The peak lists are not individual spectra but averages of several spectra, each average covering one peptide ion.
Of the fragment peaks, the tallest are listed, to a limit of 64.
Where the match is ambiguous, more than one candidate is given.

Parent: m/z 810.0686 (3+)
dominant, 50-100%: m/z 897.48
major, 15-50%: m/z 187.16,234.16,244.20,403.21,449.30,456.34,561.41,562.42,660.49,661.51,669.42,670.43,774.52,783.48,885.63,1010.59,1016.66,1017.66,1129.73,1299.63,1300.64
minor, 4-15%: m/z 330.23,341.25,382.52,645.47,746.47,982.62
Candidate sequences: {"HDSVETIDIC[Carbamidomethyl]EIDQLVIDVSK": "90%"}
Theoretical neutral mass: 2427.1839 Da | Share of listed intensity explained: 73% | Backbone bonds with an ion: 8 of 20 | Order not shown by the fragments: H1-T6, I7-D8, C10-E11, D13-L15, I17-V19, S20-K21
Annotation: 234.16 (y2 +SK), 561.41 (y5 +IDV), 660.49 (y6 +V), 1016.66 (y9 +DQL), 1129.73 (y10 +I), 669.42 (b6), 897.48 (b8 +ID), 449.30 (b8(2+)), 1010.59 (b9 +I), 1299.63 (b11 +C[Carbamidomethyl]E), 562.42 (y5+i), 661.51 (y6+i), 1017.66 (y9+i), 1300.64 (b11+i)

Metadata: Species: Zea mays. Fragmented by HCD. Fragments were measured at unit resolution, so match them within 0.5 m/z.